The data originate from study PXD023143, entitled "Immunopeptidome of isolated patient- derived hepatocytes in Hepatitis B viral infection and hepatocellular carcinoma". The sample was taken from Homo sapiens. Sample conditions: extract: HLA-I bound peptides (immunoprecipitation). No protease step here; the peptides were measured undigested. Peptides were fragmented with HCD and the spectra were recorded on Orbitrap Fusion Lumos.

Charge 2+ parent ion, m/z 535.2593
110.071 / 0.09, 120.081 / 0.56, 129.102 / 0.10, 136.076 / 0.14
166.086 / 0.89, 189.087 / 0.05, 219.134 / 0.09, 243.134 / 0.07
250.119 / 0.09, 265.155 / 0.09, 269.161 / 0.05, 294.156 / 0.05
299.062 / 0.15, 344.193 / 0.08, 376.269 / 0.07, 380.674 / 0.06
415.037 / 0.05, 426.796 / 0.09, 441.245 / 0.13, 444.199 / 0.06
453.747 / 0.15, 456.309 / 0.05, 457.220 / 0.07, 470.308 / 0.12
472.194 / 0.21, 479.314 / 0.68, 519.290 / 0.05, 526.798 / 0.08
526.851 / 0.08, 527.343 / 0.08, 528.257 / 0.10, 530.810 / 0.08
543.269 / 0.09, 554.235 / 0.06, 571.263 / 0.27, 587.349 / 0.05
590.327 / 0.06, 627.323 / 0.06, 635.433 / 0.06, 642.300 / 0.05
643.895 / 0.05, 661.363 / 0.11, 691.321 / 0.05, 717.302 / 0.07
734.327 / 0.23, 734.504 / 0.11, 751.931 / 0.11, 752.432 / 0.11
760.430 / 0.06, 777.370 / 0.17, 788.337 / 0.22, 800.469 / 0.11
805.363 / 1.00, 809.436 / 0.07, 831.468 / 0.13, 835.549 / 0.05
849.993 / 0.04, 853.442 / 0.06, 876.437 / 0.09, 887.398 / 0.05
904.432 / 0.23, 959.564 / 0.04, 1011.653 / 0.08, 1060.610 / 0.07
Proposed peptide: NYGHVYAVF [0.99]
Calculated monoisotopic mass: 1068.5029 Da | Share of listed intensity explained: 54% | Backbone bonds with an ion: 5 of 8 | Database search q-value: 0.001 | Source protein: Isocitrate dehydrogenase [NAD] subunit gamma, mitochondrial (IDH3G, P51553) | Protein positions: 298-306 | Species: Homo sapiens | Observed mass: 1068.504 Da | Residues whose order the peaks leave open: N1-H4
Peak annotations: 805.363: b(7), 166.086: y(1), 120.081: immonium F, 571.263: b(5), 904.432: b(8), 734.327: b(6), 788.337: b(7)-NH3, 472.194: b(4), 777.370: a(7), 136.076: immonium Y, 876.437: a(8), 250.119: a(2), 265.155: y(2), 543.269: a(5), 110.071: immonium H, 457.220: internal YGHV, 717.302: b(6)-NH3, 444.199: a(4), 554.235: b(5)-NH3, 294.156: internal GHV, 887.398: b(8)-NH3